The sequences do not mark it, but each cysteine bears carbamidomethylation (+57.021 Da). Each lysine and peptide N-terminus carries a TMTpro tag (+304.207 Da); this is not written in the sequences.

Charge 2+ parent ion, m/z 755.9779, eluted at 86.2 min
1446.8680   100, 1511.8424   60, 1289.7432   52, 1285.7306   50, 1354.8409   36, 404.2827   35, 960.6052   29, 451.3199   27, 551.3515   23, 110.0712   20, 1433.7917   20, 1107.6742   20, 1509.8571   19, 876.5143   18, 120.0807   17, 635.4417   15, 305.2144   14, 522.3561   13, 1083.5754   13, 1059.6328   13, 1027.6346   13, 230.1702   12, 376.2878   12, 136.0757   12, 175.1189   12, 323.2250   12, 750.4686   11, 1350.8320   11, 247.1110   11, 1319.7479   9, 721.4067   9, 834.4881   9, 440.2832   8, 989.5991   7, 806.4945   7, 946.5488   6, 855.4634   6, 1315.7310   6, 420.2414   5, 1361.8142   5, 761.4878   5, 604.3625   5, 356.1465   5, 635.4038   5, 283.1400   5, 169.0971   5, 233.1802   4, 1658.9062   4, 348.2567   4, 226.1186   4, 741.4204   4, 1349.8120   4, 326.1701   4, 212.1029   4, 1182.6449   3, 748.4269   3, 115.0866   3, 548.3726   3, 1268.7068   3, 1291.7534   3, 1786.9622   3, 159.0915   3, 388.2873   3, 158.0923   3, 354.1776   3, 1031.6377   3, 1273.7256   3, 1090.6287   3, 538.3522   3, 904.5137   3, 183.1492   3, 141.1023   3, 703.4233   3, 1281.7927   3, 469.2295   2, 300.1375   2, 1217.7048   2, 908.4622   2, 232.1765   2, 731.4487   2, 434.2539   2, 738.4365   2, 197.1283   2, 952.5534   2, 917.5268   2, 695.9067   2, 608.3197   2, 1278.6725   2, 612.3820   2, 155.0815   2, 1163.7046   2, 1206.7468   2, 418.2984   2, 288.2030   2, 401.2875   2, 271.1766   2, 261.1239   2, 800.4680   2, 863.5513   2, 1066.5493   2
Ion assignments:
y1 451.3199
y2 522.3561
y3 635.4417
y4 750.4686
y5 863.5513
y6 960.6052
y7 1107.6742
b1 404.2827
b2 551.3515
b4 761.4878
b5 876.5143
b6 989.5991
a1 376.2878
internal-PID 326.1701
imm(F) 120.0807
whole tag 305.2144
Hits:
  VFPIDLAK, probability 0.99
Elemental formula: C60[13C]14H121N11[15N]4O17 | Calculated monoisotopic mass: 1509.9416 Da | Matched intensity: 26% | Cleavages seen: 7 of 7 | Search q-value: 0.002

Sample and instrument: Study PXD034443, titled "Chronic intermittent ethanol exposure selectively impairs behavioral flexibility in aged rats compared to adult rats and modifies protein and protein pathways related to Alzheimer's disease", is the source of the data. This sample is of Rattus norvegicus origin. The sample: material: hippocampus; time: young adult (8 weeks old at start); tmt mix: ethanol gavage and water gavage rats; fraction: 18. Digestion was done with trypsin. Acquisition instrument: Q Exactive HF.